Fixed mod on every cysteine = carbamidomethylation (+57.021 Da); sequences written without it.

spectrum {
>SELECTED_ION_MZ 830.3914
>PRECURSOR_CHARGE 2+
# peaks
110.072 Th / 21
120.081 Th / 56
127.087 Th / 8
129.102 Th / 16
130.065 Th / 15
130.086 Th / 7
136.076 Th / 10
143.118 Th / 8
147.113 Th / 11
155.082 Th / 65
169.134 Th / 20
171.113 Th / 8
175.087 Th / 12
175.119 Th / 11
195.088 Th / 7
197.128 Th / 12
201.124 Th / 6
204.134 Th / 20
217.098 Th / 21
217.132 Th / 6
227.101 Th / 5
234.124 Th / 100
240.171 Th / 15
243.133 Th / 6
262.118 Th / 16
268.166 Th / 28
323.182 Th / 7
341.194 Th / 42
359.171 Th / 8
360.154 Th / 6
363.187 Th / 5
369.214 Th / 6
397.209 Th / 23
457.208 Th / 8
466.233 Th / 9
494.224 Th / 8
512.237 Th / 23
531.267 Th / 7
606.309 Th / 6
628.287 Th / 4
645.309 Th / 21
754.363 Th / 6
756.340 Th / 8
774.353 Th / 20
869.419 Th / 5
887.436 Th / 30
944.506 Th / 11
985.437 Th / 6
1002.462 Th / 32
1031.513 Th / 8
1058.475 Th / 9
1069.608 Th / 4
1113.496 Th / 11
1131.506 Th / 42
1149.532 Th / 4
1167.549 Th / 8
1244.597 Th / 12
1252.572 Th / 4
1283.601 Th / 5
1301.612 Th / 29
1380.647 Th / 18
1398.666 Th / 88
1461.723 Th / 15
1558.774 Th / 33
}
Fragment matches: y1+ +K = 147.113; y2+ +G = 204.134; y3+ +H = 341.194; y4+ +W[Trp->Kynurenin] = 531.267; y5+ +N = 645.309; y6+ +E = 774.353; y7+ +L = 887.436; y8+ +D = 1002.462; y9+ +E = 1131.506; y10+ +I = 1244.597; y11+ +G = 1301.612; y12+ +P = 1398.666; b2+ +NF = 262.118; b3+ +P = 359.171; y1-H2O+ = 129.102; y1-NH3+ = 130.086; y3-H2O+ = 323.182; y5-NH3+ = 628.287; y6-H2O+ = 756.340; y8-NH3+ = 985.437; y9-H2O+ = 1113.496; y11-H2O+ = 1283.601; y12-H2O+ = 1380.647; a2+ = 234.124; int. PG-CO = 127.087; int. GI-CO = 143.118; int. PG = 155.082; int. GI = 171.113; int. HG = 195.088; int. IE = 243.133; int. PGI = 268.166; int. PGIE = 397.209; int. PGIED = 512.237; imm. H = 110.072; imm. F = 120.081
Call: NFPGIEDLENW[Trp->Kynurenin]HGK
Confidence: fairly high, 90%
Modified residues: oxidation to kynurenine on W11 | Chemical formula: C74H106N20O24 | Matched intensity: 74% | Backbone bonds with an ion: 12 of 13 | Measured neutral mass: 1658.768 Da

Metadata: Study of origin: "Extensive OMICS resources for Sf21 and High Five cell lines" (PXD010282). Organisms in this study: Spodoptera frugiperda and Trichoplusia ni. Conditions of this sample: strain: Sf21; material: cells; extract: tryptic peptides, high pH reversed-phase prefractionated; method: MaxQuant Andromeda peak list, HCD FTMS. The sample was digested using trypsin. Fragments with a clear isotope pattern were recalculated as singly charged ions.